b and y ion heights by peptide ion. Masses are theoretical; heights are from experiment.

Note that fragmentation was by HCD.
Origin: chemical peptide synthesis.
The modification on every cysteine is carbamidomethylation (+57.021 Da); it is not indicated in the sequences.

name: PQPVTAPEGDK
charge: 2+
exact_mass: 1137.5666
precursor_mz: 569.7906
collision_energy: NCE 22
m_z: [226.119, 422.240, 457.235, 521.264, 545.257, 616.294, 717.341, 913.463]
intensity: [68, 2, 8, 2, 2, 2, 4, 100]
ion: ["b2", "b4", "y9²⁺", "y10²⁺", "y5", "y6", "y7", "y9"]

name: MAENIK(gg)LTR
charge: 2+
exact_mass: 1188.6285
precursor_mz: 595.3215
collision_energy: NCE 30
m_z: [175.119, 203.085, 276.167, 332.127, 372.740, 389.251, 429.761, 446.170, 494.283, 529.801, 559.254, 631.389, 744.473, 858.516, 914.476, 987.558, 1015.524, 1058.595]
intensity: [18, 59, 34, 22, 5, 42, 9, 22, 14, 19, 14, 100, 39, 78, 3, 78, 2, 42]
ion: ["y1", "b2", "y2", "b3", "y5²⁺", "y3", "y6²⁺", "b4", "y7²⁺", "y8²⁺", "b5", "y4", "y5", "y6", "b7", "y7", "b8", "y8"]

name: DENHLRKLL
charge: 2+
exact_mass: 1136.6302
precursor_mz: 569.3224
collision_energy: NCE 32
m_z: [132.102, 245.077, 390.266, 447.233, 447.288, 496.179, 503.775, 511.809, 529.382, 642.466, 779.525, 893.568]
intensity: [20, 26, 17, 38, 25, 19, 100, 34, 21, 55, 41, 17]
ion: ["y1", "b2", "y6²⁺", "b7²⁺", "y7²⁺", "b4", "b8²⁺", "y8²⁺", "y4", "y5", "y6", "y7"]

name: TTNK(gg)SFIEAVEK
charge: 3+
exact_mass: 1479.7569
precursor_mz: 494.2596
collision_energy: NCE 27
m_z: [147.113, 203.103, 276.155, 280.145, 317.146, 323.661, 344.697, 375.224, 397.196, 418.232, 446.261, 453.738, 518.259, 559.283, 575.304, 582.817, 639.838, 646.315, 688.388, 690.362, 793.384, 835.456, 906.468, 922.488]
intensity: [10, 19, 19, 3, 1, 3, 11, 13, 4, 3, 40, 1, 1, 6, 100, 8, 16, 10, 58, 7, 24, 15, 3, 14]
ion: ["y1", "b2", "y2", "b4²⁺", "b3", "b5²⁺", "y6²⁺", "y3", "b6²⁺", "y7²⁺", "y4", "b7²⁺", "b8²⁺", "b4", "y5", "y9²⁺", "y10²⁺", "b5", "y6", "y11²⁺", "b6", "y7", "b7", "y8"]

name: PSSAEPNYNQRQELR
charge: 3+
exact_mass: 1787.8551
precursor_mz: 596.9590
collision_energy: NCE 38
m_z: [175.119, 185.092, 272.124, 288.203, 343.161, 415.236, 417.246, 472.204, 545.304, 553.789, 610.810, 659.337, 723.858, 759.376, 802.892, 846.408]
intensity: [26, 15, 5, 16, 3, 2, 3, 3, 5, 4, 5, 100, 11, 14, 48, 81]
ion: ["y1", "b2", "b3", "y2", "b4", "y6²⁺", "y3", "b5", "y4", "y8²⁺", "y9²⁺", "y10²⁺", "y11²⁺", "y12²⁺", "y13²⁺", "y14²⁺"]

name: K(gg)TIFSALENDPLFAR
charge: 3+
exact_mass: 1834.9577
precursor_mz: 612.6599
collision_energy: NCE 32
m_z: [175.119, 246.156, 302.184, 344.193, 393.224, 457.277, 506.309, 603.361, 691.377, 718.388, 762.414, 832.431, 875.499, 961.474, 1004.541]
intensity: [14, 10, 21, 3, 16, 7, 11, 100, 9, 12, 51, 29, 16, 20, 7]
ion: ["y1", "y2", "y5²⁺", "b2", "y3", "b3", "y4", "y5", "b5", "y6", "b6", "y7", "b7", "y8", "b8"]

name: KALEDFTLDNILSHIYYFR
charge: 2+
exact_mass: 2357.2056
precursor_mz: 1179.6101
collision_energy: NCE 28
m_z: [557.293, 648.314, 761.398, 898.457, 918.493, 985.489, 1033.520, 1080.044, 1098.573, 1115.563, 1260.647, 1325.700, 1440.727]
intensity: [100, 100, 33, 33, 33, 100, 100, 67, 67, 67, 33, 100, 67]
ion: ["b5", "y4", "y5", "y6", "b8", "y7", "b9", "y17²⁺", "y8", "y18²⁺", "b11", "y10", "y11"]

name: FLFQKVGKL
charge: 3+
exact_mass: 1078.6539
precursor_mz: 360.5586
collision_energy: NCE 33
m_z: [132.102, 260.197, 261.160, 317.218, 410.258, 416.287, 544.382, 672.440, 819.509]
intensity: [91, 33, 52, 53, 27, 55, 100, 52, 23]
ion: ["y1", "y2", "b2", "y3", "y7²⁺", "y4", "y5", "y6", "y7"]

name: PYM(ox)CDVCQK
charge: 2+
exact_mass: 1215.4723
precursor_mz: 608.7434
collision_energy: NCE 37
m_z: [147.113, 261.123, 275.171, 408.159, 435.202, 478.685, 534.270, 560.217, 568.189, 649.297, 683.216, 782.285, 809.328, 942.315, 956.363, 1119.427]
intensity: [28, 73, 26, 40, 100, 5, 54, 2, 9, 27, 50, 14, 77, 2, 32, 21]
ion: ["y1", "b2", "y2", "b3", "y3", "y7²⁺", "y4", "y8²⁺", "b4", "y5", "b5", "b6", "y6", "b7", "y7", "y8"]

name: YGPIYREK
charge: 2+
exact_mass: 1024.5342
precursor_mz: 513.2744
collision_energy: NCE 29
m_z: [147.113, 221.092, 318.145, 403.232, 431.743, 595.320, 708.404, 805.457, 862.478, 879.436]
intensity: [2, 8, 3, 100, 49, 36, 17, 21, 23, 2]
ion: ["y1", "b2", "b3", "y6²⁺", "y7²⁺", "y4", "y5", "y6", "y7", "b7"]

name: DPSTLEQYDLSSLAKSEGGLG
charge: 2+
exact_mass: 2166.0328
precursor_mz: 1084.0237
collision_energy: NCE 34
m_z: [189.123, 213.087, 300.119, 303.166, 401.167, 514.251, 519.241, 643.293, 647.336, 718.373, 771.352, 831.457, 918.489, 934.415, 1005.521, 1049.442, 1118.605, 1162.526, 1233.632, 1396.695, 1524.754, 1653.797]
intensity: [13, 58, 47, 11, 55, 68, 9, 77, 100, 89, 42, 23, 34, 19, 57, 19, 32, 17, 34, 30, 17, 25]
ion: ["y2", "b2", "b3", "y4", "b4", "b5", "y6", "b6", "y7", "y8", "b7", "y9", "y10", "b8", "y11", "b9", "y12", "b10", "y13", "y14", "y15", "y16"]

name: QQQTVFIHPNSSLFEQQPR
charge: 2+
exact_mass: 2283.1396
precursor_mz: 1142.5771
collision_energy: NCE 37
m_z: [175.119, 257.124, 272.172, 385.183, 400.230, 486.231, 528.289, 585.299, 651.826, 657.331, 720.355, 732.367, 804.400, 917.484, 1004.516, 1091.548, 1205.591, 1302.644, 1439.703, 1552.787, 1699.855, 1798.923, 1899.971]
intensity: [5, 21, 13, 7, 4, 4, 17, 4, 3, 4, 4, 3, 8, 3, 4, 7, 9, 100, 45, 13, 11, 3, 3]
ion: ["y1", "b2", "y2", "b3", "y3", "b4", "y4", "b5", "y11²⁺", "y5", "y12²⁺", "b6", "y6", "y7", "y8", "y9", "y10", "y11", "y12", "y13", "y14", "y15", "y16"]

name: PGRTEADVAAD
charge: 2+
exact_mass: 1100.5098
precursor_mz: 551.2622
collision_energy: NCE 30
m_z: [134.045, 205.082, 276.119, 306.659, 311.183, 364.172, 375.187, 413.706, 449.225, 484.743, 541.273, 612.310, 727.337, 826.405, 897.442, 968.480]
intensity: [16, 54, 11, 2, 2, 93, 2, 100, 94, 15, 5, 6, 56, 53, 70, 4]
ion: ["y1", "y2", "y3", "b6²⁺", "b3", "b7²⁺", "y4", "b8²⁺", "b9²⁺", "b10²⁺", "b5", "b6", "b7", "b8", "b9", "b10"]